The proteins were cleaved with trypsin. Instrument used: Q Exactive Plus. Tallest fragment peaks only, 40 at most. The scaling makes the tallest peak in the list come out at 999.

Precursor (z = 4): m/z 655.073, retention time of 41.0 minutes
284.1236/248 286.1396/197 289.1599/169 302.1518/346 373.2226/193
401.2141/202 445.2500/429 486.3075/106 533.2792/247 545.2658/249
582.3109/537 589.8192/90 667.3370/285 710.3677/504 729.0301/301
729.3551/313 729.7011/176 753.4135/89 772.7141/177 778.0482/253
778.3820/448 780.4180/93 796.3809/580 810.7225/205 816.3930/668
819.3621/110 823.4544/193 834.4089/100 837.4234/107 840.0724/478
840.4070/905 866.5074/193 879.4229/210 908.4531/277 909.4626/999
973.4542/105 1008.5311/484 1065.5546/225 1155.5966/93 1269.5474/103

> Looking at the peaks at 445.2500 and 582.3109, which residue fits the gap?
The peaks are 137.0609 apart, matching histidine (H) with residue mass 137.0589.

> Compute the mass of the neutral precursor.
Applying (m/z − 1.00728) × 4 yields 2616.263 Da.

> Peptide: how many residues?
The peptide is 23 residues long.

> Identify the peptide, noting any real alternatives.
VADFGDRVEDSTFLNQLQHGVNR
How sure: firm, 99%

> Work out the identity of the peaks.
289.16 = y2; 445.25 = y4; 582.31 = y5; 710.37 = y6; 823.45 = y7; 1065.55 = y9; 533.28 = y9²⁺; 589.82 = y10²⁺; 879.42 = y15²⁺; 729.03 = y19³⁺; 778.05 = y20³⁺; 816.39 = y21³⁺; 840.07 = y22³⁺; 286.14 = b3; 778.38 = y20³⁺ isotope; 840.41 = y22³⁺ isotope
Likely interfering peptide: GPFVLEVETYR/2 at m/z 655.34, with 302.15 = b3; 401.21 = b4; 667.34 = y5; 796.38 = y6; 909.46 = y7; 1008.53 = y8; 1155.60 = y9